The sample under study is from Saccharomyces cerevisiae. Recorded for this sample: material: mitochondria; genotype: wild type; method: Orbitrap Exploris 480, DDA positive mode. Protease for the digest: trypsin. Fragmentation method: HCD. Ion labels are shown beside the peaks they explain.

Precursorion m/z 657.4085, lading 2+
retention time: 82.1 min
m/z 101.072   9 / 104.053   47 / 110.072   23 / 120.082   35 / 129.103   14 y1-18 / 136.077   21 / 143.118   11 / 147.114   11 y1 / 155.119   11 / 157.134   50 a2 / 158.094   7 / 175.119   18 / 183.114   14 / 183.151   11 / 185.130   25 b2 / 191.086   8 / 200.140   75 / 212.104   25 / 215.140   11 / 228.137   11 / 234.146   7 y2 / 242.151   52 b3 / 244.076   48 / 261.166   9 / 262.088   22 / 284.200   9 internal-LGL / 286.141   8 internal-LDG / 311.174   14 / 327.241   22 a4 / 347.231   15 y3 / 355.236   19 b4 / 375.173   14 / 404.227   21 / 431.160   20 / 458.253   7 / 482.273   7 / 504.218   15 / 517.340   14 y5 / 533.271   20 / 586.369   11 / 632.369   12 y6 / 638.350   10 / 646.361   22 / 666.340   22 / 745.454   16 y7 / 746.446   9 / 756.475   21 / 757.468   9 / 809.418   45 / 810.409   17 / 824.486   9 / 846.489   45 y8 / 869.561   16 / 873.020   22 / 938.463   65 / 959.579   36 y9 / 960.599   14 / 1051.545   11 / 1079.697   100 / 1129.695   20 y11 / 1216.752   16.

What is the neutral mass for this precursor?
Applying (m/z − 1.00728) × 2 yields 1312.802 Da.

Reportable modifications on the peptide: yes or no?
None.

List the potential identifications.
#1 ALGLLTLDGIISK [high, 99%]

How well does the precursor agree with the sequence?
The m/z calculates to 657.4056, so the error is +4.4 ppm.